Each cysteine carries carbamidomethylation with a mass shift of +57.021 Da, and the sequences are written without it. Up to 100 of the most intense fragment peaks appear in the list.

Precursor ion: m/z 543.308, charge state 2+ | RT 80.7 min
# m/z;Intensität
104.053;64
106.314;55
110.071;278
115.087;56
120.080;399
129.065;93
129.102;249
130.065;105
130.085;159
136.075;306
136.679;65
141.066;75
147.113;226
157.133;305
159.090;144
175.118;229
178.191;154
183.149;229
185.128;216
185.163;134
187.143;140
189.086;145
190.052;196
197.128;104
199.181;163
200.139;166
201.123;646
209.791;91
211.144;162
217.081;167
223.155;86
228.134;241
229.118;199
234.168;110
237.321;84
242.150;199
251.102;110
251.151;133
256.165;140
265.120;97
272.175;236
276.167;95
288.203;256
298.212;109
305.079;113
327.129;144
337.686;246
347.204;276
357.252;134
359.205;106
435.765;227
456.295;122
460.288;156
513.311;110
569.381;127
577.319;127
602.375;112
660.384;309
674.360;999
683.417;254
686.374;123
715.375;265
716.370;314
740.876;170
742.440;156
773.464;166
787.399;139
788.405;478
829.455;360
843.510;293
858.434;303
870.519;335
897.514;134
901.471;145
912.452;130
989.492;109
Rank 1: ALINPFAPSR (99%)
Chemical formula: C50H80N14O13
Bonds covered: 5 of 9
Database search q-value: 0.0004
Protein's organism: Homo sapiens
Observed mass: 1084.601 Da
Peak identities:
imm. F	120.080
a2	157.133
y1	175.118
b2	185.128
b3	298.212
y6^2	337.686
y3	359.205
y6	674.360
y7	788.405

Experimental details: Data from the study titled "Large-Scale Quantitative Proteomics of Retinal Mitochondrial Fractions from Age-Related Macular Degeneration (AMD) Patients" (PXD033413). Species sampled: Homo sapiens. Sample details: material: retinal pigment epithelium, organelle-enriched fraction; clinical group: early AMD (Minnesota Grading System stage 2). Peptides were generated by digestion with trypsin. Instrument = Orbitrap Fusion Lumos.